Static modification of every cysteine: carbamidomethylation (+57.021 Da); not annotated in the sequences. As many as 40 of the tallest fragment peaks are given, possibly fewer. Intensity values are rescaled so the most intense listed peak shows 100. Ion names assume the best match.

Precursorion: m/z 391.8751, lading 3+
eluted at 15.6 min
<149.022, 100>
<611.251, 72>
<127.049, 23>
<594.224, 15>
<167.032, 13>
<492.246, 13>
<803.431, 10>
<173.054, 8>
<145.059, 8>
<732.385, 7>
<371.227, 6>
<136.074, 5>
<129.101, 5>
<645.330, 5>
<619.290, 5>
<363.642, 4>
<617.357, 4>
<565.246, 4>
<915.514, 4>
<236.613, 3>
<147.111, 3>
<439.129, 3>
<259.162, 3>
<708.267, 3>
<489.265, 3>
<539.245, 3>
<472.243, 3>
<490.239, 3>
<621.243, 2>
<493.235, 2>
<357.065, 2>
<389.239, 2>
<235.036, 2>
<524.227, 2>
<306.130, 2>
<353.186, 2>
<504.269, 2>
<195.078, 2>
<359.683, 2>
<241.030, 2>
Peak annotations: 129.10: y1-H2O, 147.11: y1, 353.19: b3-H2O, 472.24: y4-NH3, 489.27: y4, 539.25: b5-H2O, 617.36: y5, 732.39: y6, 803.43: y7
Best match: QELADKENVK, 0.90
Chemical formula: C49H84N14O19
Explained intensity: 11%
Cleavages seen: 5 of 9
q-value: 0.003
Source protein: Proteasome subunit alpha type-4 (Prosalpha3, P18053)
Species: Drosophila melanogaster
Order not fixed by the main ion series: Q1-L3, E7-V9

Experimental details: The specimen is from Drosophila melanogaster. S2 nuclear extract immunoprecipitated with antibody-coupled protein A Sepharose, SDS elution, TCA precipitation, SDC reduction/alkylation, trypsin digestion, SDB-RPS StageTip cleanup; nanoLC C18 reverse phase, Orbitrap Fusion Lumos, DDA with HCD. Conditions of this sample: strain: S2 cells; material: nuclear extract; extract: immunoprecipitation eluate. The protease used was trypsin. Instrument = Orbitrap Fusion Lumos.